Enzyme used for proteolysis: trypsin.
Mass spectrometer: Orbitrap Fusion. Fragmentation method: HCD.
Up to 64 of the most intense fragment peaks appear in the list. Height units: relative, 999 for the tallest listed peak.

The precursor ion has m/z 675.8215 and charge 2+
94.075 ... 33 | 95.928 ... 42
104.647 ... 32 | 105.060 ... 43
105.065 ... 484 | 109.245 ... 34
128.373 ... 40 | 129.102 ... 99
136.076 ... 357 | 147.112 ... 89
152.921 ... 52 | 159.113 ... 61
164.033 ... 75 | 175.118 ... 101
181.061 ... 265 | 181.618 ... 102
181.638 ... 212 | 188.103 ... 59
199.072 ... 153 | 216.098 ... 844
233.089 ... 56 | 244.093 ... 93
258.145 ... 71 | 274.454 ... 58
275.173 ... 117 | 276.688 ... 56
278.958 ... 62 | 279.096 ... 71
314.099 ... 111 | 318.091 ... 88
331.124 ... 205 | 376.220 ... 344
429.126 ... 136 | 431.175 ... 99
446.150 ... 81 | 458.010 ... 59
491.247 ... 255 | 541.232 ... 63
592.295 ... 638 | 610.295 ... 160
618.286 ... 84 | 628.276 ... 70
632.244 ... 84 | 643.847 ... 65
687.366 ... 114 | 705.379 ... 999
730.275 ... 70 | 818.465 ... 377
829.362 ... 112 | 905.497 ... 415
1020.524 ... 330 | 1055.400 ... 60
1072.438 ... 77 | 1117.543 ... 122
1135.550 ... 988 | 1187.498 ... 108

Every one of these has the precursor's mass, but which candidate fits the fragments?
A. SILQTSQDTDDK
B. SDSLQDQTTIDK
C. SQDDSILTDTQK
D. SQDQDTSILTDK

Chosen: C (SQDDSILTDTQK). How many b and y ions match? 1 for A, 2 for B, 13 for C and 5 for D.

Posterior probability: 99%
Ion assignments: 147.112 (y1) | 275.173 (y2) | 376.220 (y3) | 491.247 (y4) | 592.295 (y5) | 705.379 (y6) | 818.465 (y7) | 905.497 (y8) | 1020.524 (y9) | 1135.550 (y10) | 216.098 (b2) | 331.124 (b3) | 446.150 (b4) | 129.102 (y1-18) | 258.145 (y2-17) | 687.366 (y6-18) | 1117.543 (y10-18) | 199.072 (b2-17) | 314.099 (b3-17) | 429.126 (b4-17) | 1187.498 (b11-17) | 188.103 (a2) | 244.093 (internal QD) | 431.175 (internal DDSI)